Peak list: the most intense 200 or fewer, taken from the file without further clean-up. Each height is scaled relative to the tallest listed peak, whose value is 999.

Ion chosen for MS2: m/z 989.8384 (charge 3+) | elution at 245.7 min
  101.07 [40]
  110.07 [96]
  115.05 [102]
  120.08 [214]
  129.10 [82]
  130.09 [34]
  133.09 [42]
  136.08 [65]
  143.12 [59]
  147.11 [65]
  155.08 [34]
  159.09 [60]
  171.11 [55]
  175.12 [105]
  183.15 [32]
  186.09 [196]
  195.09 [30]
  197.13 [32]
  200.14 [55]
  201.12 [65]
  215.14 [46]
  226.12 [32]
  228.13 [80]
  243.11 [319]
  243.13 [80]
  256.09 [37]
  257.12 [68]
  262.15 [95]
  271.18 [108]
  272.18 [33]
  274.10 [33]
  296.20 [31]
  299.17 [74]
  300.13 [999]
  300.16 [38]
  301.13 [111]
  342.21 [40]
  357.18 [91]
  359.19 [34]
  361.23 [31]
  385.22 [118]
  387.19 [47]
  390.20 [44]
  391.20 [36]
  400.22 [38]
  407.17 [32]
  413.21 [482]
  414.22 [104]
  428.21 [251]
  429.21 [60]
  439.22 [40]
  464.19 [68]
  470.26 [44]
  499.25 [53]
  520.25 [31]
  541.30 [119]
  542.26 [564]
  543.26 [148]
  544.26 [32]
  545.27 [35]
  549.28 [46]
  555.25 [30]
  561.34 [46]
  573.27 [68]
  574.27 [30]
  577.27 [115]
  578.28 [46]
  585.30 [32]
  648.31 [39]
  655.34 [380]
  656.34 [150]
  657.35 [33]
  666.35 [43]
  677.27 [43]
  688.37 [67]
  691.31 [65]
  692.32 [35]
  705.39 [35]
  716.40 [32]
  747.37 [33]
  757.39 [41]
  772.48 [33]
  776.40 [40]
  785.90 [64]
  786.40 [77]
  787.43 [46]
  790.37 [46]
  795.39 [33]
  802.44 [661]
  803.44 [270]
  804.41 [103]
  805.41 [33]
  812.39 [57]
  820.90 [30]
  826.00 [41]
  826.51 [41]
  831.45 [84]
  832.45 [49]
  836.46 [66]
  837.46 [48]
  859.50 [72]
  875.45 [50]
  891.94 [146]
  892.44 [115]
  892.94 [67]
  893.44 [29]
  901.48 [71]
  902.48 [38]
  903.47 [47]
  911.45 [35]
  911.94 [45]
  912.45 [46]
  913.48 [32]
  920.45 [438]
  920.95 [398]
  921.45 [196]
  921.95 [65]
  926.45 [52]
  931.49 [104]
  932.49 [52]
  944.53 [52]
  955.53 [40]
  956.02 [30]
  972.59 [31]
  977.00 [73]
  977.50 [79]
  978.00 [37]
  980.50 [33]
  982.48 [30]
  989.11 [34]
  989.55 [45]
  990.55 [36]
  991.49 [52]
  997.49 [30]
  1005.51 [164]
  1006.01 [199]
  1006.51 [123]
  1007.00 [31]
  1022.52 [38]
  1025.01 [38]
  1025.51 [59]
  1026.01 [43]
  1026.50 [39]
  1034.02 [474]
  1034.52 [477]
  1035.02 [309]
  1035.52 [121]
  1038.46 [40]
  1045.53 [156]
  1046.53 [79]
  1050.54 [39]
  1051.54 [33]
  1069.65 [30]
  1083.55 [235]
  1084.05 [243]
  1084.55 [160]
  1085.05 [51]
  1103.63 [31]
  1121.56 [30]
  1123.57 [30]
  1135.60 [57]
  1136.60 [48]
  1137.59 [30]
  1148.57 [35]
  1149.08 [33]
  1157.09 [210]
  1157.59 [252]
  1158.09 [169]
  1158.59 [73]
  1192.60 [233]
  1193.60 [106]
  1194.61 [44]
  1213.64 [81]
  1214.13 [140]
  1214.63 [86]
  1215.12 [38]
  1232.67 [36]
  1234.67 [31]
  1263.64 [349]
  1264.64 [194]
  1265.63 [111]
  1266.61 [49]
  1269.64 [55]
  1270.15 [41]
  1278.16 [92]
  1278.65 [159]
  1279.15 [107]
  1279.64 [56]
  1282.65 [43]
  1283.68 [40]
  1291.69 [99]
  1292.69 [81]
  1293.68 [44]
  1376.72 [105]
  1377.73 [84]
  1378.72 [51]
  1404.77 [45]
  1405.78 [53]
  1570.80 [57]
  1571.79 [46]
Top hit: (carb)-AAGGIELFVGGIGPDGHIAFNEPGSSLVSR
Probability: 0.99
Modified residues: carbamylation on the N-terminus
Formula: C131H203N37O42
Error: +1.6 ppm
Backbone bonds with an ion: 25 of 29
Source protein: Glucosamine-6-phosphate deaminase 1 (GNPDA1, P46926)
Observed mass: 2966.493 Da
Order not shown by the fragments: F8-V9, P14-D15, G24-S25, S26-L27
Explained peaks: immonium H at 110.07, b1 at 115.05, immonium F at 120.08, int. GI-CO at 143.12, int. GP at 155.08, int. GI at 171.11, y1 at 175.12, b2 at 186.09, int. GH at 195.09, int. SL at 201.12, int. IE-CO at 215.14, int. GGI at 228.13, b3 at 243.11, int. IE at 243.13, y2 at 262.15, int. AGGI at 299.17, b4 at 300.13, b4 isotope at 301.13, int. GGIE at 357.18, y3 at 361.23, a5 at 385.22, int. ELF at 390.20, int. PDGH at 407.17, b5 at 413.21, b5 isotope at 414.22, int. PDGHI at 520.25, int. PGSSLV at 541.30, b6 at 542.26, b6 isotope at 543.26, b6 2nd isotope at 544.26, y5 at 561.34, b7 at 655.34, b7 isotope at 656.34, b7 2nd isotope at 657.35, y7-NH3 at 688.37, y7 at 705.39, y14++ at 757.39, y15++ at 785.90, y15++ isotope at 786.40, y8 at 802.44, y8 isotope at 803.44, y17++ at 891.94, y17++ isotope at 892.44, y17++ 2nd isotope at 892.94, y17++ 3rd isotope at 893.44, b9 at 901.48, b9 isotope at 902.48, y18-H2O++ at 911.45, y18-NH3++ at 911.94, y18-NH3++ isotope at 912.45, y9-H2O at 913.48, y18++ at 920.45, y18++ isotope at 920.95, y18++ 2nd isotope at 921.45, y18++ 3rd isotope at 921.95, y9 at 931.49, y9 isotope at 932.49, y19++ at 977.00, y19++ isotope at 977.50, y19++ 2nd isotope at 978.00, y20++ at 1005.51, y20++ isotope at 1006.01, y20++ 2nd isotope at 1006.51, y20++ 3rd isotope at 1007.00, y21-H2O++ at 1025.01, y21-NH3++ at 1025.51, y21-NH3++ isotope at 1026.01, y21++ at 1034.02, y21++ isotope at 1034.52, y21++ 2nd isotope at 1035.02, y21++ 3rd isotope at 1035.52, y10 at 1045.53, y10 isotope at 1046.53, y23-NH3++ at 1148.57, y23-NH3++ isotope at 1149.08, y23++ at 1157.09, y23++ isotope at 1157.59, y23++ 2nd isotope at 1158.09, y23++ 3rd isotope at 1158.59, y11 at 1192.60, y11 isotope at 1193.60, y11 2nd isotope at 1194.61, y24++ at 1213.64, y24++ isotope at 1214.13, y24++ 2nd isotope at 1214.63, y24++ 3rd isotope at 1215.12, y12 at 1263.64, y12 isotope at 1264.64, y25-NH3++ at 1269.64, y25-NH3++ isotope at 1270.15, y25++ at 1278.16, y13 at 1376.72, y13 isotope at 1377.73, y13 2nd isotope at 1378.72, y15 at 1570.80
Likely interfering peptide: GTDLWLGVDALGLNIYEK, 2+, precursor 989.02. Ions: y1 at 147.11, b3 at 274.10, b4 at 387.19, y3 at 439.22, b5 at 573.27, y5 at 666.35, y7 at 836.46, y10 at 1135.60, y11 at 1234.67, y12 at 1291.69, y13 at 1404.77

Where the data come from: The sample material stems from Homo sapiens. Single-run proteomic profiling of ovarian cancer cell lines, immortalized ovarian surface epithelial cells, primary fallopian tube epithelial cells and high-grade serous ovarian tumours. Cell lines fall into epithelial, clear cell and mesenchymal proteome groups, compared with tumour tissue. Sample details: material: cell line; strain: SNU119. Proteins were digested with trypsin. These are HCD spectra.